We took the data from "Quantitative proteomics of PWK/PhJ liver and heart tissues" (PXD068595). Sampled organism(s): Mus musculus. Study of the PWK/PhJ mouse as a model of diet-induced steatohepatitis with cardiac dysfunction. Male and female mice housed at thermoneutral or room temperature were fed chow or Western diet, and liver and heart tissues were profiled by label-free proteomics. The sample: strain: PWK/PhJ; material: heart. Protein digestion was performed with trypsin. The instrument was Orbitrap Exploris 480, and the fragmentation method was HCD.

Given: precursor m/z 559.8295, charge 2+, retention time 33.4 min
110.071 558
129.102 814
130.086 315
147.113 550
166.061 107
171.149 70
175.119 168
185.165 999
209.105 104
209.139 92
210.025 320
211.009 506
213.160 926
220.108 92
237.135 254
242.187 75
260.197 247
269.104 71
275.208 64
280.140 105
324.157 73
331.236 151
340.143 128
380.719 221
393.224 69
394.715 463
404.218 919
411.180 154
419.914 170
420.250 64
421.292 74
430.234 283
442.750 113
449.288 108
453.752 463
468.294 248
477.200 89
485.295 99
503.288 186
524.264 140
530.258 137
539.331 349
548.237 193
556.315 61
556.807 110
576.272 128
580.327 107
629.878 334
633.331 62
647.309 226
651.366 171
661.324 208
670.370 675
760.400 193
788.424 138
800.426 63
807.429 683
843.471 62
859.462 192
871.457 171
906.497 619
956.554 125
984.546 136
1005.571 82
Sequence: IVVHMAHALK
Assignment confidence: 99%
Alternative assignments: none
Mass error: +1.3 ppm | Share of listed intensity explained: 72% | Bonds covered: 9 of 9 | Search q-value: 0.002 | Precursor neutral mass: 1117.644 Da
Fragment ions: imm H 110.07; y1-18 129.10; y1-17 130.09; y1 147.11; a2 185.17; internal AH 209.11; internal VH-28 209.14; b2 213.16; internal VH 237.14; y2-18 242.19; y2 260.20; internal AHA 280.14; y3 331.24; internal HMA 340.14; internal AHAL 393.22; b7^2 394.72; y7^2 404.22; internal MAHA 411.18; a4 421.29; b8^2 430.23; b4 449.29; y8^2 453.75; y4 468.29; internal HMAH 477.20; y9^2 503.29; y5 539.33; b5 580.33; b6 651.37; y6 670.37; b7 788.42; y7 807.43; b8 859.46; y8 906.50; y9 1005.57